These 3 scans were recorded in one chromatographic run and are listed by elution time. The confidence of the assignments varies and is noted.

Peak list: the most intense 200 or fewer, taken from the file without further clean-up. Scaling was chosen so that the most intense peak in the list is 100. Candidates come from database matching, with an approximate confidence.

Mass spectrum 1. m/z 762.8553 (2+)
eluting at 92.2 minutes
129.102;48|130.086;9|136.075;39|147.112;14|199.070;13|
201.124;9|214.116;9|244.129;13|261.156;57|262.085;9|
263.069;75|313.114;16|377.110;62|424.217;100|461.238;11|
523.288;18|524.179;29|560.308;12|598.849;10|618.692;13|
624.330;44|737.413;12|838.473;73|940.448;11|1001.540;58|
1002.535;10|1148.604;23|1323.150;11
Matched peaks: y1-H2O 129.102, y1-NH3 130.086, immonium Y 136.075, y1 147.112, b2-CH4SO 199.070, internal-TV 201.124, y2-NH3 244.129, y2 261.156, b2 263.069, b3-CH4SO 313.114, b3 377.110, y3 424.217, y4 523.288, b4 524.179, y5 624.330, y6 737.413, y7 838.473, y8 1001.540, y8 isotope 1002.535, y9 1148.604
Candidate sequences:
1) M[+15.9949]DNFYTLTVYNK	very strong

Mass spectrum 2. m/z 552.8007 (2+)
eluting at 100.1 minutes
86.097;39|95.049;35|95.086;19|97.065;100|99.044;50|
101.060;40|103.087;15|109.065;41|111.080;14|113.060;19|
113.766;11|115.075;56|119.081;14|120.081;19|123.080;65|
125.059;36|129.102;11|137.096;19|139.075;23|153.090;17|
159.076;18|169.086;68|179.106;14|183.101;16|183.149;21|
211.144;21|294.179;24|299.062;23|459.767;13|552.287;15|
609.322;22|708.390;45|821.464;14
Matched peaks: immonium L/I 86.097, y1-H2O 129.102, a2 183.149, b2 211.144, b7 708.390
Candidate sequences:
1) LPEGPTLYSK	weak

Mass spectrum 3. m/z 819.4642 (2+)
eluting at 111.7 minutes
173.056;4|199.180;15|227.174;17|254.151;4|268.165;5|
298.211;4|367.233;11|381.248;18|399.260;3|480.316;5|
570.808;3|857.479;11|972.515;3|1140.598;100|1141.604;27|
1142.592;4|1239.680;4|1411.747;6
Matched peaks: a2 199.180, b2 227.174, internal-VPA 268.165, b3 298.211, b4-H2O 381.248, b4 399.260, b5-H2O 480.316, y10++ 570.808, y7 857.479, y8 972.515, y10 1140.598, y10 isotope 1141.604, y11 1239.680, y13 1411.747
Candidate sequences:
1) LIATVPADILEQAQR	strong

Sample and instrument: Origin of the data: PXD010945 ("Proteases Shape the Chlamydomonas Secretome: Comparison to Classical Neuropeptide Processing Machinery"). The origin of the sample is Chlamydomonas reinhardtii. Sample details: material: soluble secretome of mating gametes; extract: SDS-PAGE gel slice, tryptic digest. Digestion enzyme: trypsin. Mass spectrometer: Orbitrap Fusion.